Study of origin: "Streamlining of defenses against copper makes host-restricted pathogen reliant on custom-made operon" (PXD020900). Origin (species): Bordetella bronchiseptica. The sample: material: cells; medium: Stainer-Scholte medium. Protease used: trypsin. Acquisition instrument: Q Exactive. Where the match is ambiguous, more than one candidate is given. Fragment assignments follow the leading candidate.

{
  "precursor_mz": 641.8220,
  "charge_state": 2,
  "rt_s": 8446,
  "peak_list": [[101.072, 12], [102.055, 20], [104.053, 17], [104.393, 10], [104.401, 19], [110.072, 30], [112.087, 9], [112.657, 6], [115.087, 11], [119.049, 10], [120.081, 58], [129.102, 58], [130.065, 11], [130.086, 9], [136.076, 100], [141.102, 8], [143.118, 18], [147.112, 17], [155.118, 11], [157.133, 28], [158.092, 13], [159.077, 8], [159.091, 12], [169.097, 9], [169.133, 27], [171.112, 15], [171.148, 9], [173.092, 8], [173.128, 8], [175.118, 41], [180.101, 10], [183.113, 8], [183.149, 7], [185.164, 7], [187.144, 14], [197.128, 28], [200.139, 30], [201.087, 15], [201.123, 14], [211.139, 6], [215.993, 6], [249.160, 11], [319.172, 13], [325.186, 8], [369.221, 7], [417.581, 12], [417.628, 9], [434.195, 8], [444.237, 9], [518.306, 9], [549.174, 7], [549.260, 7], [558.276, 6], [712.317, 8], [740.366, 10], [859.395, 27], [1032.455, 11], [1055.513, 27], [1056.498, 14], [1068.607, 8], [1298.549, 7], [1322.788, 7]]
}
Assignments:
| m/z | ion |
|---|---|
| 175.12 | y1 +R |
| 319.17 | y3 +SG |
| 549.26 | y5 +TE |
| 712.32 | y6 +Y |
| 859.40 | y7 +F |
| 1055.51 | y9 +PV |
| 325.19 | b3 +NLP |
| 158.09 | y1-NH3 |
| 200.14 | a2 |
| 102.06 | E immonium |
| 112.09 | R-NH3 immonium |
| 120.08 | F immonium |
| 136.08 | Y immonium |
Assignment: NLPVFYTESGR (prob. 99%)
Mods: none | Chemical formula: C58H87N15O18 | Precursor mass error: -4.6 ppm | Intensity explained: 37% | Backbone bonds with an ion: 7 of 10 | From protein: N-carbamoylsarcosine amidase (L490_1110, A0ABR4RAJ9) | Observed mass: 1281.629 Da | Order taken from the database: N1-L2, T7-E8, S9-G10